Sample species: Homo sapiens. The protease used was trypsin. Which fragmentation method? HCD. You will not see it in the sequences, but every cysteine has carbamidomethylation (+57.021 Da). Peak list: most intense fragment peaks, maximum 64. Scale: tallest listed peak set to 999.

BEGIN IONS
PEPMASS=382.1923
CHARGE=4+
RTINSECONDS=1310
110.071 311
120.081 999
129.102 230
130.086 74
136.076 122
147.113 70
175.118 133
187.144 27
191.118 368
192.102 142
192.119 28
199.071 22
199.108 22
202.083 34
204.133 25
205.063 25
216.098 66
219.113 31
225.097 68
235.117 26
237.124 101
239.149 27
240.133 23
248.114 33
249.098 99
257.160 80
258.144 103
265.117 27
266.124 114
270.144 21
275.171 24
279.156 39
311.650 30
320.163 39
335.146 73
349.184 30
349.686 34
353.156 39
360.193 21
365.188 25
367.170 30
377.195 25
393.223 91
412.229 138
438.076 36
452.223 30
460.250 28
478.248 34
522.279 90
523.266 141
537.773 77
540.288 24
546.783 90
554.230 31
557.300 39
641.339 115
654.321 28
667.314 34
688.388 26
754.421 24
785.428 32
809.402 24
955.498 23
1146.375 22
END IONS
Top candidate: AFSQHSNLTQHQK (very high)
Elemental formula: C65H100N22O21; Calculated monoisotopic mass: 1524.7433 Da; Error: -2.1 ppm; Explained intensity: 71%; Bond coverage: 9 of 12; Neutral mass: 1524.740 Da
Peak assignments: H immonium 110.071 | F immonium 120.081 | y1-H2O 129.102 | y1-NH3 130.086 | y1 147.113 | a2 191.118 | a2 iso1 192.119 | int SN 202.083 | int SQ 216.098 | b2 219.113 | int HS 225.097 | y2-H2O 257.160 | y2-NH3 258.144 | int QH 266.124 | y2 275.171 | int SQH-H2O 335.146 | int SQH 353.156 | int TQH 367.170 | y3 412.229 | int HSNL 452.223 | y8++ 478.248 | y4-H2O 522.279 | y4-NH3 523.266 | y9-H2O++ 537.773 | y4 540.288 | y9++ 546.783 | b5-NH3 554.230 | y5 641.339 | y11++ 654.321 | y6 754.421 | y8 955.498